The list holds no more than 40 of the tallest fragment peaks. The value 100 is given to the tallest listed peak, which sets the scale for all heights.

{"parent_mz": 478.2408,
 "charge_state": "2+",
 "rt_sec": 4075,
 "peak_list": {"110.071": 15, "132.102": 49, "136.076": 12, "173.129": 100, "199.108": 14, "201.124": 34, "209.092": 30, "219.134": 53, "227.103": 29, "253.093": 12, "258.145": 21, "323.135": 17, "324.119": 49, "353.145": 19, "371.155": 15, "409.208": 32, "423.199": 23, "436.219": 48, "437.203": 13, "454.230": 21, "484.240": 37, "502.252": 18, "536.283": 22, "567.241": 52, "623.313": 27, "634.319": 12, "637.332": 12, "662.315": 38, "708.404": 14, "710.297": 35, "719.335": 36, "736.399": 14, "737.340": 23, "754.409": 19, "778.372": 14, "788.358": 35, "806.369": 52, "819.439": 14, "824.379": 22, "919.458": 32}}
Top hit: QPDLPEGSL
Confidence in the match: 90%
Mods: none; Calculated monoisotopic mass: 954.4658 Da; Share of listed intensity explained: 55%; Cleavages seen: 3 of 8; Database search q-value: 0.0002; Observed mass: 954.467 Da
Annotation: [(132.10, "y1"), (219.13, "y2"), (502.25, "y5"), (454.23, "b4"), (737.34, "b7"), (824.38, "b8"), (201.12, "y2-H2O"), (258.15, "y3-H2O"), (484.24, "y5-H2O"), (209.09, "b2-NH3"), (323.14, "b3-H2O"), (324.12, "b3-NH3"), (436.22, "b4-H2O"), (437.20, "b4-NH3"), (662.32, "b6-H2O"), (719.34, "b7-H2O"), (806.37, "b8-H2O"), (199.11, "PE-CO internal"), (227.10, "PE internal"), (371.16, "PEGS internal")]

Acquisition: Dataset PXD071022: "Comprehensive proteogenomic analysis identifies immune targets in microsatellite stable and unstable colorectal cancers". Source organism: Homo sapiens. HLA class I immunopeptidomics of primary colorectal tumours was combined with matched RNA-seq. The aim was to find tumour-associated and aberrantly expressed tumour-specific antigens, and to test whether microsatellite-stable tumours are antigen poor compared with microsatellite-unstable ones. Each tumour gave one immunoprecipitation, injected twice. The peptides were analyzed without enzymatic digestion. Run on Orbitrap Ascend.